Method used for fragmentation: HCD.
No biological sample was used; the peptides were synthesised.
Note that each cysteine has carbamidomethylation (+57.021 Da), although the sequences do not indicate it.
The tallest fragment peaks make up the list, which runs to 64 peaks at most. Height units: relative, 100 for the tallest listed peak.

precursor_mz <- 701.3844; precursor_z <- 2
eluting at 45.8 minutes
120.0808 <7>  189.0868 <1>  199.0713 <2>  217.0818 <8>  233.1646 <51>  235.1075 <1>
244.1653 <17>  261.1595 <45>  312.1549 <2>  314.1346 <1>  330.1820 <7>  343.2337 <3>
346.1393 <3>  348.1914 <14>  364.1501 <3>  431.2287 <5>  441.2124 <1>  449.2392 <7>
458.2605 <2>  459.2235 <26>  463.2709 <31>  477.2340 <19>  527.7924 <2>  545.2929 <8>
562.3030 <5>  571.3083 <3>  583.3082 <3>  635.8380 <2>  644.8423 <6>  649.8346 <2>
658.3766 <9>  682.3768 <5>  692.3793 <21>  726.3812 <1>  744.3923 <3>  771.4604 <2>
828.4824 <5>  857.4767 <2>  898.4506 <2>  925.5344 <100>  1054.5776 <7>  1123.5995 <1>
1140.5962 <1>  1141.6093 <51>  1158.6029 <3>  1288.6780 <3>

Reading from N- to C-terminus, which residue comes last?
It is lysine (K).

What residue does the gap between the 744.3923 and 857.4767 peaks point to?
Gap: 113.0844 | Match: leucine or isoleucine (L/I) | Residue mass: 113.0841

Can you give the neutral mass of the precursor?
1400.754 Da, calculated as (m/z − 1.00728) × 2.

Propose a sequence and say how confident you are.
LFSEPGLLSDVPK, firm, 99%

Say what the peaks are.
244.1653 [y2] | 343.2337 [y3] | 458.2605 [y4] | 545.2929 [y5] | 658.3766 [y6] | 771.4604 [y7] | 828.4824 [y8] | 925.5344 [y9] | 463.2709 [y9++] | 1054.5776 [y10] | 527.7924 [y10++] | 1141.6093 [y11] | 571.3083 [y11++] | 1288.6780 [y12] | 644.8423 [y12++] | 261.1595 [b2] | 348.1914 [b3] | 477.2340 [b4] | 744.3923 [b7] | 857.4767 [b8] | 1158.6029 [b11] | 1123.5995 [y11-H2O] | 562.3030 [y11-H2O++] | 635.8380 [y12-H2O++] | 330.1820 [b3-H2O] | 459.2235 [b4-H2O] | 726.3812 [b7-H2O] | 1140.5962 [b11-H2O] | 233.1646 [a2] | 449.2392 [a4] | 692.3793 [prec-H2O++] | 189.0868 [int SE-CO] | 199.0713 [int SE-H2O] | 217.0818 [int SE] | 235.1075 [int FS] | 312.1549 [int DVP] | 314.1346 [int SEP] | 346.1393 [int FSE-H2O] | 364.1501 [int FSE] | 583.3082 [int PGLLSD] | 120.0808 [F immonium]

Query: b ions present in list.
b2, b3, b4, b7, b8 and b11.

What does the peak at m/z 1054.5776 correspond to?
The ion y10 accounts for m/z 1054.5776: the last 10 residues (EPGLLSDVPK), charge 1+.

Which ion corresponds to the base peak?
m/z 925.5344 is identified as y9, representing the last 9 residues (PGLLSDVPK), charge 1+.